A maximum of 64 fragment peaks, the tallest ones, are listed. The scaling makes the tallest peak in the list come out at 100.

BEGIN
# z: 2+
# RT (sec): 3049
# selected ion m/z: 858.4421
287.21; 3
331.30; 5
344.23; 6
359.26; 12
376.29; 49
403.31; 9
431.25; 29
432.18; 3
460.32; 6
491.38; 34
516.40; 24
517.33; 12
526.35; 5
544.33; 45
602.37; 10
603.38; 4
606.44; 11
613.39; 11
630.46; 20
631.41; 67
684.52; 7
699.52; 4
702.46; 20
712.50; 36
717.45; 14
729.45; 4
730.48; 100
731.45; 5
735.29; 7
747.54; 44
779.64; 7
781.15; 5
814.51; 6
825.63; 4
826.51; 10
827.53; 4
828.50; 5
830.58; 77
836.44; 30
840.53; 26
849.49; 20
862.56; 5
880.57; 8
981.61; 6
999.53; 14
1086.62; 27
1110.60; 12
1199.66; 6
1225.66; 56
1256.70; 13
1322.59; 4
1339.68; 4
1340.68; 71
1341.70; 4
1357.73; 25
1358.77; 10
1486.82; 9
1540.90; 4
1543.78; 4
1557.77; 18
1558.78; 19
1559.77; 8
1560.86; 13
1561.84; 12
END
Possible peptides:
1. (tmt)-ETGLSYTEDDK(tmt), probability 0.99
Modifications: a TMT 6/10/11-plex tag on the N-terminus and a TMT 6/10/11-plex tag on K11
Elemental formula: C68[13C]8H120N14[15N]2O28
Calculated mass: 1714.8667 Da
Precursor error: +1.7 ppm
Bonds covered: 10 of 10
From protein: Origin recognition complex subunit 1 (ORC1, Q13415)
Species: Homo sapiens
Precursor neutral mass: 1714.870 Da
Peak identities:
* 1340.68 = b(10)+
* 1225.66 = b(9)+
* 376.29 = y(1)+
* 491.38 = y(2)+
* 836.44 = y(5)+
* 1086.62 = y(7)+
* 1357.73 = y(10)+
* 849.49 = parent-H2O++
* 630.46 = b(4)+
* 999.53 = y(6)+
* 717.45 = b(5)+
* 1256.70 = y(9)+
* 1110.60 = b(8)+
* 359.26 = b(1)+
* 517.33 = b(3)+
* 613.39 = b(4)-NH3+
* 606.44 = y(3)+
* 602.37 = a(4)+
* 1358.77 = y(10)+ 13C
* 880.57 = b(6)+
* 460.32 = b(2)+
* 1199.66 = y(8)+
* 981.61 = b(7)+
* 331.30 = a(1)+
* 862.56 = b(6)-H2O+
* 1341.70 = b(10)+ 13C
* 1339.68 = y(10)-H2O+
* 1322.59 = b(10)-H2O+
* 699.52 = b(5)-H2O+

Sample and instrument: The sample originates from Homo sapiens. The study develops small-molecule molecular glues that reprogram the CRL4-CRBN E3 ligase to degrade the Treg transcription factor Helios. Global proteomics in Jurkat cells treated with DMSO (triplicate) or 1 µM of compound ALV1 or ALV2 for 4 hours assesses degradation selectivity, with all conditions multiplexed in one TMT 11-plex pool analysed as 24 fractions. Sample conditions: run type: fraction series; strain: Jurkat; material: cells; health: T-cell acute lymphoblastic leukemia cell line; time: 4 hours; tmt channels: vehicle (DMSO) x3, ALV1 1 µM, ALV2 1 µM; fraction: 14. Peptides were produced with trypsin as the protease. Spectra from Orbitrap Fusion Lumos, fragmentation method CID. The fragment scans are low resolution (about ±0.5 m/z).